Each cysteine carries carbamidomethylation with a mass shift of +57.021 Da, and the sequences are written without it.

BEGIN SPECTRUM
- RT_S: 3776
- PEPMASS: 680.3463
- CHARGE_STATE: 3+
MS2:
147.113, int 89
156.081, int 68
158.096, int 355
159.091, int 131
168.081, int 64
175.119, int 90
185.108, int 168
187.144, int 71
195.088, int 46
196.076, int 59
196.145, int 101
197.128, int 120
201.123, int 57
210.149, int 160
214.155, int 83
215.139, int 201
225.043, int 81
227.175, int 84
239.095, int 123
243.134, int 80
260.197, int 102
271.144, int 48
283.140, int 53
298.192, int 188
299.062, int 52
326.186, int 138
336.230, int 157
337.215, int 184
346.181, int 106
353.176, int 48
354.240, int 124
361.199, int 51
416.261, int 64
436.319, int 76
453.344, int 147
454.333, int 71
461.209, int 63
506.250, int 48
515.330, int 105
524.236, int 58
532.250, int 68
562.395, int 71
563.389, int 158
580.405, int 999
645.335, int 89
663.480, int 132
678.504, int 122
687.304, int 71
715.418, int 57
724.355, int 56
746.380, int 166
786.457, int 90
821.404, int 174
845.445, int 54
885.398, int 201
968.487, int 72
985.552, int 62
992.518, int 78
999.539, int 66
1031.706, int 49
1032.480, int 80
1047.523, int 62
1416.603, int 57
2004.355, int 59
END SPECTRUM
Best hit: KCTDLTTNLFVTLADNGR
Est. probability: 90%
PTMs: only the fixed ones
Monoisotopic mass: 2038.0153 Da
Precursor mass error: +0.8 ppm
Bond coverage: 8 of 17
Source protein: Oligomycin sensitivity conferral protein (RRG08_036431, A0AAE0ZKG0)
Residues: 176-193
Fragment annotation:
746.380  y7
346.181  y3
175.119  y1
645.335  y6
992.518  y9
532.250  y5
461.209  y4
1047.523  b9
845.445  y8

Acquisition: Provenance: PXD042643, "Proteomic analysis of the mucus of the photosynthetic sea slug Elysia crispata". Material from Elysia crispata was analysed. Sample conditions: material: mucus; time: adult. Protease used: trypsin. The measurements used Q Exactive as the mass spectrometer and HCD for fragmentation.